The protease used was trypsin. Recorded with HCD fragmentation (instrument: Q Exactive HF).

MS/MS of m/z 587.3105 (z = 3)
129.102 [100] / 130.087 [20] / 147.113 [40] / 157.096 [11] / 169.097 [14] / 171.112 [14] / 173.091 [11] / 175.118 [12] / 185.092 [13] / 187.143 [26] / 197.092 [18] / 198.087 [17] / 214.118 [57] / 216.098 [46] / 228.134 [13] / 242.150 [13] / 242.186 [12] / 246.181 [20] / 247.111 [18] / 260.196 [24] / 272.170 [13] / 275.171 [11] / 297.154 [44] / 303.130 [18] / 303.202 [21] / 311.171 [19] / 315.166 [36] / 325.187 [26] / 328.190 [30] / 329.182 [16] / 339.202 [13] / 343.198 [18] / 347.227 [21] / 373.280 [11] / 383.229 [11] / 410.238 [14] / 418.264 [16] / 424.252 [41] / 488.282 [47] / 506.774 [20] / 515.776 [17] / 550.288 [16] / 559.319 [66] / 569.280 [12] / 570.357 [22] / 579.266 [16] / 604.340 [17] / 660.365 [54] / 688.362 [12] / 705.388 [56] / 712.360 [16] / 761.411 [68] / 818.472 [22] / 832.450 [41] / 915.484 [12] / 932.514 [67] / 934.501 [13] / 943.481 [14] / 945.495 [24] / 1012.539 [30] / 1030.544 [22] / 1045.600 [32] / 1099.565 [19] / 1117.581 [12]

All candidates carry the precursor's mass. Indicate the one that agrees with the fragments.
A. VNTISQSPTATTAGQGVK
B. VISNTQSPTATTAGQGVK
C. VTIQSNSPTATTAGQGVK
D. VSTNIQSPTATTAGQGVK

Candidate A, VNTISQSPTATTAGQGVK. The counts of b and y ions that match are 13 for A, 11 for B, 11 for C and 11 for D.

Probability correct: 0.99
Assignments: 129.10 (y1-H2O), 130.09 (y1-NH3), 147.11 (y1), 157.10 (GV internal), 173.09 (TA internal), 185.09 (SP internal), 197.09 (b2-NH3), 198.09 (NT-H2O internal), 214.12 (b2), 216.10 (NT internal), 246.18 (y2), 297.15 (b3-H2O), 303.13 (SQS internal), 303.20 (y3), 311.17 (NTI-H2O internal), 315.17 (b3), 329.18 (NTI internal), 410.24 (b4-H2O), 488.28 (y5), 506.77 (y11-H2O++), 515.78 (y11++), 550.29 (y12-H2O++), 559.32 (y6), 660.37 (y7), 712.36 (b7-H2O), 761.41 (y8), 832.45 (y9), 915.48 (y10-H2O), 1012.54 (y11-H2O), 1030.54 (y11), 1099.57 (y12-H2O), 1117.58 (y12)